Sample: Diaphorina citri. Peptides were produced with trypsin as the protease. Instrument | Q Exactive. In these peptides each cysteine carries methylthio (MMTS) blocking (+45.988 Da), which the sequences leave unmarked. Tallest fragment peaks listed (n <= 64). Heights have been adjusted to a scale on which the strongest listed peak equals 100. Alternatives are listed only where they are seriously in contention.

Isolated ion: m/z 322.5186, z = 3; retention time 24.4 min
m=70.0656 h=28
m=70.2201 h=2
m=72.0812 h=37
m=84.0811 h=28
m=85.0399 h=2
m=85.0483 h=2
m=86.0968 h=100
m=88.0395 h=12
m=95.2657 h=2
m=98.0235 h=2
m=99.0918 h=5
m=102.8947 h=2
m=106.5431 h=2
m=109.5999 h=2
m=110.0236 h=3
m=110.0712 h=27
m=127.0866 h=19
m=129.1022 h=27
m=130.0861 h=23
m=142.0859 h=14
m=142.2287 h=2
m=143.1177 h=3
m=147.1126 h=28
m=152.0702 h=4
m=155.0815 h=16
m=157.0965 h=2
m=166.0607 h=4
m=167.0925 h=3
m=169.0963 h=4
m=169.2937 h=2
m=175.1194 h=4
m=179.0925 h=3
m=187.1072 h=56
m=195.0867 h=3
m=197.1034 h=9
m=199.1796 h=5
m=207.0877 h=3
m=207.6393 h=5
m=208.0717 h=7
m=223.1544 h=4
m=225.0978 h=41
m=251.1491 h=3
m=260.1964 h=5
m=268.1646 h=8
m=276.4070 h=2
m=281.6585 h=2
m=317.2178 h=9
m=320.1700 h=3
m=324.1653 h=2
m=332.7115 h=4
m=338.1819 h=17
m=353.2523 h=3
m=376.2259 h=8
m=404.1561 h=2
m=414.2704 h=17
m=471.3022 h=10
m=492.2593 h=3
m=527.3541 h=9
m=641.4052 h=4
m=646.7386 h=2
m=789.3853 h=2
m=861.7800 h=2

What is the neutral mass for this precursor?
964.534 Da, found by subtracting 1.00728 from the m/z and multiplying the difference by 3.

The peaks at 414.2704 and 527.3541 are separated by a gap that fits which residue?
A gap of 113.0837 fits leucine or isoleucine (L/I), residue mass 113.0841.

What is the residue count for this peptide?
9 residues.

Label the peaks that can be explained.
y1 147.1126
y2 260.1964
y3 317.2178
y4 414.2704
y4^2 207.6393
y5 527.3541
y6^2 332.7115
y7^2 376.2259
y1-H2O 129.1022
y1-NH3 130.0861
a1 88.0395
a2 187.1072
internal-PG-CO 127.0866
internal-PG 155.0815
internal-SH-CO 197.1034
internal-SH-H2O 207.0877
internal-HL-CO 223.1544
internal-SH 225.0978
internal-HL 251.1491
internal-LPG 268.1646
internal-SHL-H2O 320.1700
internal-VSH 324.1653
internal-SHL 338.1819
imm(P) 70.0656
imm(V) 72.0812
imm(K-NH3) 84.0811
imm(L/I) 86.0968
imm(H) 110.0712

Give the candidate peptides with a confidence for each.
DVSHLPGIK
Est. probability: 0.99
Competing matches: n/a

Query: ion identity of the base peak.
m/z 86.0968: imm(L/I), the immonium ion of leucine or isoleucine.

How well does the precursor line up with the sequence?
The calculated m/z comes out at 322.5187, for an error of -0.2 ppm.

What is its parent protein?
Protein lingerer-like (LOC103519259, A0A1S3DJZ2), residues 19 to 27.